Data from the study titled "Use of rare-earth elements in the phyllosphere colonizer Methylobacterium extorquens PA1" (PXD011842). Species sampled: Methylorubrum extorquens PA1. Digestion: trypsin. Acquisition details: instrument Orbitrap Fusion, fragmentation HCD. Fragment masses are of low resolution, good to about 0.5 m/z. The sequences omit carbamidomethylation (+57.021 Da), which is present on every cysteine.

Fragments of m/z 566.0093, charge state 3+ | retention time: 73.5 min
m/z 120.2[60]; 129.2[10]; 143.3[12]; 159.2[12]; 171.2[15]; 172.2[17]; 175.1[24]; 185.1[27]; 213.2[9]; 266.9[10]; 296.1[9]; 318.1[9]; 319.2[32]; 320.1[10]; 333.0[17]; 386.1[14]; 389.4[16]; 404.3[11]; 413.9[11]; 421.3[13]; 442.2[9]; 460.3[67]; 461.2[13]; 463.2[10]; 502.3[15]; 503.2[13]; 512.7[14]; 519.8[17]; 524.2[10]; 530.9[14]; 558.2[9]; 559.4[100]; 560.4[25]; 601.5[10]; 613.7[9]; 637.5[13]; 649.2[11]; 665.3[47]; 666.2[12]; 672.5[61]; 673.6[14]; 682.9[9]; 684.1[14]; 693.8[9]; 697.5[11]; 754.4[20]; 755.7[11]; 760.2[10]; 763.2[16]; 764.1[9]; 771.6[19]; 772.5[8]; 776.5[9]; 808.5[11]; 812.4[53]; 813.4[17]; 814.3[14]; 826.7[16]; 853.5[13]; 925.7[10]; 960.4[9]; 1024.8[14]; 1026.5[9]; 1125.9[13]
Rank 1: [+43.0058]-QTGLKPSAVVIVATIR - leaning; or QTGLK[+43.0058]PSAVVIVATIR - doubtful
The fragments leave the site open.
Observed mass: 1695.006 Da
Assignments under the best match:
175.1 y1
389.4 y3
460.3 y4
559.4 y5
672.5 y6
771.6 y7
1125.9 y11
684.1 y13²⁺
763.2 y15²⁺
172.2 b1
826.7 b8
413.9 b8²⁺
925.7 b9
1024.8 b10
808.5 b8-H2O
461.2 y4 M+1
560.4 y5 M+1
673.6 y6 M+1
772.5 y7 M+1